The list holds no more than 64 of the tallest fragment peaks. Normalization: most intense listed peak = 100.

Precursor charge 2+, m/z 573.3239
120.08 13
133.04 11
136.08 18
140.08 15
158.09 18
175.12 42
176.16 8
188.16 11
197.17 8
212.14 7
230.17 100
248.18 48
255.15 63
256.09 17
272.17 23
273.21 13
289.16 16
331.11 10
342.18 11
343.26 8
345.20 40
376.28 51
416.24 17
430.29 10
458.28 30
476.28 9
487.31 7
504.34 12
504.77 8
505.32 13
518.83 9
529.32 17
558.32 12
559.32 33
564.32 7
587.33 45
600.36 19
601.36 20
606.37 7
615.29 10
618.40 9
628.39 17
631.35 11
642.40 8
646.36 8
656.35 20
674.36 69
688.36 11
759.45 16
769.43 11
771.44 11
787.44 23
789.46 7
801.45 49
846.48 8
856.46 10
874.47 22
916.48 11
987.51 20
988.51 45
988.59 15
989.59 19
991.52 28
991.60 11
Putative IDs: {"(tmt)-DLESLSPR": "99%"}
Modifications: a TMT 6/10/11-plex tag on the N-terminus
Molecular formula: C46[13C]4H85N12[15N]O17
Calculated mass: 1144.6291 Da
Mass error: +3.6 ppm
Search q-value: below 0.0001
From protein: Protein FAM131B (Fam131b, Q3TY60)
Neutral mass: 1144.633 Da
Fragment matches: y1 at 175.12, y2 at 272.17, y5 at 559.32, y6 at 688.36, y7 at 801.45, b1 at 345.20, b2 at 458.28, b3 at 587.33, b4 at 674.36, b5 at 787.44, b6 at 874.47, y1-NH3 at 158.09, y2-NH3 at 255.15, y3-NH3 at 342.18, b4-H2O at 656.35, b5-H2O at 769.43, b6-H2O at 856.46, a2 at 430.29, a4 at 646.36, a5 at 759.45, a6 at 846.48, precursor-H2O^2 at 564.32, tag ion at 230.17

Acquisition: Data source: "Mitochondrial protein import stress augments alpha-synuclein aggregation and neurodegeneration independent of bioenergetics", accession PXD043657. The sample was sourced from Mus musculus. The sample: material: spinal cord, Triton X-100 insoluble fraction; extract: 0.5% Triton X-100 insoluble fraction. Proteins were proteolysed with trypsin. Mass spectrometer: Orbitrap Fusion Lumos.